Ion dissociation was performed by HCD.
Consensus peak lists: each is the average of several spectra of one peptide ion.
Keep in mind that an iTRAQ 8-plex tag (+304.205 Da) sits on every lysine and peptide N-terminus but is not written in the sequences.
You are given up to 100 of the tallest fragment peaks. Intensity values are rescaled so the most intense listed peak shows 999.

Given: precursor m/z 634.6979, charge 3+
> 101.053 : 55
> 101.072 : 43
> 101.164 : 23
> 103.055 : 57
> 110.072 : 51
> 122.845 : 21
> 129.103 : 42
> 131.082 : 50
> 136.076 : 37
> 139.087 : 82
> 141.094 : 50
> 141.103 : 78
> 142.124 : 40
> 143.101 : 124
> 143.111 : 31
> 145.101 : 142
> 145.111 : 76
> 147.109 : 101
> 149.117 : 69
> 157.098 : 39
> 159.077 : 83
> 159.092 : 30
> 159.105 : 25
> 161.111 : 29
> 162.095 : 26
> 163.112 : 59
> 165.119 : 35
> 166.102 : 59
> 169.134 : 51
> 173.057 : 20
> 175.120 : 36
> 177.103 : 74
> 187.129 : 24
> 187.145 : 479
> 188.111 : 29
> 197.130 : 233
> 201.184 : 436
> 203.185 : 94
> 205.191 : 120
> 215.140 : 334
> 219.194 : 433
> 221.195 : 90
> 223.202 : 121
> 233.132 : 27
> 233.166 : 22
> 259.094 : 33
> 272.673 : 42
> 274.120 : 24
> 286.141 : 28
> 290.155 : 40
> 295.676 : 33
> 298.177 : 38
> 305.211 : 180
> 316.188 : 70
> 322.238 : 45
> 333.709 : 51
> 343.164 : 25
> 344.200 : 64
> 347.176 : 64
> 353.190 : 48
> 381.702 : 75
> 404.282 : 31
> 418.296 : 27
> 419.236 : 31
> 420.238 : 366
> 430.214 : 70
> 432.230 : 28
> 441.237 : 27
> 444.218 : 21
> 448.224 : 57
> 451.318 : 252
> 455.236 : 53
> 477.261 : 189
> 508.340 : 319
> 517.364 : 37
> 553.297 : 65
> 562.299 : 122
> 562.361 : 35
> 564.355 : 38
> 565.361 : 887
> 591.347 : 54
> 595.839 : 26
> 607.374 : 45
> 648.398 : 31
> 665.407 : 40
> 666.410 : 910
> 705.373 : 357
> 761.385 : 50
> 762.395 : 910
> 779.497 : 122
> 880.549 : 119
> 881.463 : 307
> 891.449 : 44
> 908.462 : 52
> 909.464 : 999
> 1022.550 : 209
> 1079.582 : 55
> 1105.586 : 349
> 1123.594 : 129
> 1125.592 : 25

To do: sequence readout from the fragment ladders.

The 3+ precursor at m/z 634.6979 corresponds to a neutral mass of 1901.072 Da.

The y ladder begins at 19.018 (water plus a proton) and is read from the C-terminus:
y1 451.318: +432.300 = K(+304.21)
y2 508.340: +57.022 = G
y3 565.361: +57.021 = G
y4 666.410: +101.049 = T
y5 779.497: +113.087 = L/I
y6 880.549: +101.052 = T
End of the y ladder to MH+: 1021.53 = a gap, left open

b ions, from the N-terminus, starting at a proton (1.007):
b1 420.238: +419.231 = D with the terminal +304.21
b2 477.261: +57.023 = G
b4 705.373: +228.112 = possibly D + L/I, or E + V, or M + P
b5 762.395: +57.022 = G
b6 909.464: +147.069 = F
b7 1022.550: +113.086 = L/I
b8 1123.594: +101.044 = T

That gives DG[228.112 Da]GFLTLTGGK; these steps do not settle the rest. Read L as L or I.

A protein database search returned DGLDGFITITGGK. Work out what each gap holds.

LD weighs 228.111, for the gap of 228.112.
Peptide mass: 1901.072 Da (calculated).

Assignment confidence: firm, 99%
Interpreted peaks: 131.082: int(TG-CO) | 159.077: int(TG) | 173.057: int(DG) | 187.145: int(IT-CO) | 197.130: int(IT-H2O) | 215.140: int(IT) | 286.141: int(GLD) | 298.177: int(TIT-H2O) | 305.211: cleaved tag | 316.188: int(TIT) | 333.709: y4++ | 343.164: int(GLDG) | 419.236: int(GFIT) | 420.238: b1 | 451.318: y1 | 477.261: b2 | 508.340: y2 | 565.361: y3 | 648.398: y4-H2O | 666.410: y4 | 705.373: b4 | 762.395: b5 | 779.497: y5 | 880.549: y6 | 881.463: a6 | 891.449: b6-H2O | 909.464: b6 | 1022.550: b7 | 1105.586: b8-H2O | 1123.594: b8